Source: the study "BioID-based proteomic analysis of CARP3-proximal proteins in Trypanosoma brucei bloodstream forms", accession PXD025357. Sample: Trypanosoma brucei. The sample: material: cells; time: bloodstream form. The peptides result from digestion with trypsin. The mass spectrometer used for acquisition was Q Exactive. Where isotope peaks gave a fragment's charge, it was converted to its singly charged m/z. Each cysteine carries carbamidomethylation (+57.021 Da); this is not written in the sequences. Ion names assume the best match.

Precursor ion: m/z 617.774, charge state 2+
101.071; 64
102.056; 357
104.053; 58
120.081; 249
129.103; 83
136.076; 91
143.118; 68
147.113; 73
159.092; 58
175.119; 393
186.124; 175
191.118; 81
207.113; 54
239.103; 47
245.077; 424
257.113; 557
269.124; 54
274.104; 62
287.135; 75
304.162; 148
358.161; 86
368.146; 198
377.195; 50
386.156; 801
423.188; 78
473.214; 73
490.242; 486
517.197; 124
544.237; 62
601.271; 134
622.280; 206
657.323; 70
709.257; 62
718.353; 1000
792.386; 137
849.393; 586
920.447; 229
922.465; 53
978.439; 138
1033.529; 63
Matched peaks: {"175.119": "y1", "304.162": "y2", "490.242": "y3", "718.353": "y5", "849.393": "y6", "978.439": "y7", "257.113": "b2", "386.156": "b3", "517.197": "b4", "287.135": "y2-NH3", "473.214": "y3-NH3", "601.271": "y4-H2O", "239.103": "b2-H2O", "368.146": "b3-H2O", "358.161": "a3", "245.077": "DE internal", "102.056": "imm. E", "104.053": "imm. M", "159.092": "imm. W"}
Putative peptide: [Formyl]-LDEMVEWER (prob. 90%)
Mods: formylation on the N-terminus
Chemical formula: C53H79N13O19S
Monoisotopic mass: 1233.5336 Da
Backbone bonds with an ion: 6 of 8
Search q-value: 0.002
Protein match: Sodium stibogluconate resistance protein (Tb07.27E10.660, Q57ZF5)
Species: Trypanosoma brucei
Observed mass: 1233.533 Da
Stretches of unproven order: L1-D2, V5-E6